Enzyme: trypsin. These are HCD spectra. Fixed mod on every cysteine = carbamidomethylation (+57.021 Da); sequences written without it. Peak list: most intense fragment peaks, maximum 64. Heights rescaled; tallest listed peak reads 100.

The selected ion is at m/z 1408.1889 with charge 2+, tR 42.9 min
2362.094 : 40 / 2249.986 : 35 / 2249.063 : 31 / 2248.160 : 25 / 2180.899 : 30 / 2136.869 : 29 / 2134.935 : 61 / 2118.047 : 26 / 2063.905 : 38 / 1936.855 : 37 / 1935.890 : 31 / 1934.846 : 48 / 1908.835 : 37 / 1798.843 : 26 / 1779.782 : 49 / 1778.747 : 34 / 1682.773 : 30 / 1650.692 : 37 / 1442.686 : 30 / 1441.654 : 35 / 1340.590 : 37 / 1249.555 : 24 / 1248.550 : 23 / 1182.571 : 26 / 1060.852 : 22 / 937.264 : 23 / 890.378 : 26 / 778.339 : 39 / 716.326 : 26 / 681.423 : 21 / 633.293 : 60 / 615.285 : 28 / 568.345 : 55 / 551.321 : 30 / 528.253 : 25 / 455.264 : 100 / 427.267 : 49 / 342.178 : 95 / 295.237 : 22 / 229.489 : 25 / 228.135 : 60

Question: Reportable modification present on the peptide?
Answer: Modifications to report: none.

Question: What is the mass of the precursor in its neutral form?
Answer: By the relation M = (m/z − 1.00728) × 2, M is 2814.363 Da.

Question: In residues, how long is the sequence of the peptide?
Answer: 24 amino acid residues.

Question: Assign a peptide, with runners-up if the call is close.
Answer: LNNIIIAEGVQECIENNIYSSMYK
Match confidence: very strong, 99%

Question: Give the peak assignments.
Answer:
228.135  b2
342.178  b3
427.267  a4
455.264  b4
528.253  y4
551.321  b5-NH3
568.345  b5
615.285  y5
681.423  b6
778.339  y6
1248.550  y10
1249.555  y10 iso1
1650.692  y13
1778.747  y14
1934.846  y16
2063.905  y17
2134.935  y18

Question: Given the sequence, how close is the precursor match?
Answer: Compared with the calculated m/z (1408.1857), the error amounts to +2.3 ppm.